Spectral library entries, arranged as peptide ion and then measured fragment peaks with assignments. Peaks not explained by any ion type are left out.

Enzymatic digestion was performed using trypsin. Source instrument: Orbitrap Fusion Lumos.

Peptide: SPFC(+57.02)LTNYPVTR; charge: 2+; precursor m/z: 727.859
120.081 | 570 Imm-F
133.043 | 224 Imm-C(cam)
157.097 | 429 a_2
175.119 | 205 y_1
185.092 | 349 b_2
215.139 | 246 int. LT
314.150 | 178 b_3-H2O
332.161 | 167 b_3
405.155 | 278 int. PFC(+57.02)
472.286 | 521 y_4
492.190 | 157 b_4
635.348 | 316 y_5
749.396 | 300 y_6
850.441 | 999 y_7
963.524 | 841 y_8
1123.554 | 895 y_9
1270.626 | 427 y_10
Match confidence: firm

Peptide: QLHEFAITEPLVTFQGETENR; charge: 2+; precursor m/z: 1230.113
110.071 | 270 Imm-H
175.119 | 87 y_1
239.113 | 109 int. HE-CO
249.097 | 72 int. HE-H2O
267.109 | 226 int. HE
289.161 | 106 y_2
361.198 | 130 b_3-H2O
362.182 | 258 b_3-NH3
379.206 | 364 b_3
396.168 | 90 int. HEF-H2O
414.179 | 79 int. HEF
485.215 | 137 int. HEFA
490.241 | 105 b_4-H2O
491.224 | 339 b_4-NH3
508.252 | 188 b_4
637.308 | 67 b_5-H2O
638.294 | 232 b_5-NH3
655.319 | 113 b_5
705.321 | 91 y_6
708.352 | 114 b_6-H2O
709.335 | 345 b_6-NH3
726.351 | 234 b_6
833.367 | 82 y_7
839.431 | 83 b_7
980.450 | 84 y_8
1081.492 | 158 y_9
1390.693 | 999 y_12
1519.746 | 109 y_13
1620.778 | 527 y_14
1733.876 | 85 y_15
1804.907 | 172 y_16
Match confidence: firm